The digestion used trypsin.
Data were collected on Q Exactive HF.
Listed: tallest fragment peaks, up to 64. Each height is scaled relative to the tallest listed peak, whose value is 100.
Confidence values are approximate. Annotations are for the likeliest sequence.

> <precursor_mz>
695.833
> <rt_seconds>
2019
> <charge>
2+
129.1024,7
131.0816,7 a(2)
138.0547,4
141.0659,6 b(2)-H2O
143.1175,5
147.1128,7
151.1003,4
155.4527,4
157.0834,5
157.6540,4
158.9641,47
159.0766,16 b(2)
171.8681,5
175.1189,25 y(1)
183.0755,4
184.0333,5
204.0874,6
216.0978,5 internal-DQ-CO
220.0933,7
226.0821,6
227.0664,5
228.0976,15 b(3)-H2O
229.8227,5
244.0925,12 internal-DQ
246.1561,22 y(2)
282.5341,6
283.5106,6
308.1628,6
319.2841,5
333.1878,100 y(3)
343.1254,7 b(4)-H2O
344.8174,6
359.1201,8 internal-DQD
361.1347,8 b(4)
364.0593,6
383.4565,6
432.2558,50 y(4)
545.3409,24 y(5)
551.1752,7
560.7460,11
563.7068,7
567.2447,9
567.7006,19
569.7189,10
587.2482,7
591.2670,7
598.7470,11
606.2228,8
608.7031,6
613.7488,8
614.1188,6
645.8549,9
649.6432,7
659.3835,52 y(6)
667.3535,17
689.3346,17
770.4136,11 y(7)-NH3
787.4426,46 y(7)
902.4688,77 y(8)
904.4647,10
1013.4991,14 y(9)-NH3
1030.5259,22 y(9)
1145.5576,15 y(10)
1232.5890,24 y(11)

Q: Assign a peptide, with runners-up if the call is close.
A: GTSDQDQNLVSAR (confidence 0.99)

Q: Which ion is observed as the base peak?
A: What appears at m/z 333.1878 is y(3), namely the last 3 residues (SAR), charge 1+.

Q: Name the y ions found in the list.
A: y1, y2, y3, y4, y5, y6, y7, y8, y9, y10 and y11.